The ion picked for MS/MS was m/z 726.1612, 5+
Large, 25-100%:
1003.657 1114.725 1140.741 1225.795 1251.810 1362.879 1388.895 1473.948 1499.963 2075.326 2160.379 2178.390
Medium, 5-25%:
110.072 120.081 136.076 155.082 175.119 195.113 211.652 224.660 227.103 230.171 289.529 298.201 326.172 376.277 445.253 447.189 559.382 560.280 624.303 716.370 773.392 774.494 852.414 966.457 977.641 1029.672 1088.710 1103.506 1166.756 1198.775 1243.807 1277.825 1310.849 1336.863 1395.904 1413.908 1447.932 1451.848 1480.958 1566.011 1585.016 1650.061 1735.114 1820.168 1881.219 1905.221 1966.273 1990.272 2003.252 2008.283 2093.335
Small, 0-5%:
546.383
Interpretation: (+229.16)-C(+57.02)FSIDNPGYEPEVVAVHPGGDTVAIGGVDGNVR
Confidence: 0.90
Modified residues: a TMT 6/10/11-plex tag on the N-terminus and carbamidomethylation on C1 | Formula: C155[13C]4H245N42[15N]O52S | Precursor error: +0.6 ppm | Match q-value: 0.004 | Species: Homo sapiens | Measured neutral mass: 3625.770 Da
Identified fragments: imm. H = 110.072, imm. F = 120.081, imm. Y = 136.076, y1+ = 175.119, cleaved tag = 230.171, y4+ = 445.253, y5+ = 560.280, b3+ = 624.303, y7+ = 716.370, y8+ = 773.392, b5+ = 852.414, b6+ = 966.457, b8-NH3+ = 1103.506

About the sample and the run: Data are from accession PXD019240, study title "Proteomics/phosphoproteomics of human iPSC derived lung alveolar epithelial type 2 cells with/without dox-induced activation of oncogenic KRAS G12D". Sample source (organism): Homo sapiens. Experimental condition: strain: iPSC line with NKX2-1 GFP and SFTPC tdTomato reporters; material: iPSC-derived alveolar epithelial type 2 cells; genotype: doxycycline-inducible KRAS G12D in AAVS1; extract: whole proteome; tmt mix: doxycycline vs vehicle. Proteolytic enzyme: trypsin. The instrument was Q Exactive HF-X. Fragment peaks have been charge-reduced to 1+ wherever their charge could be determined.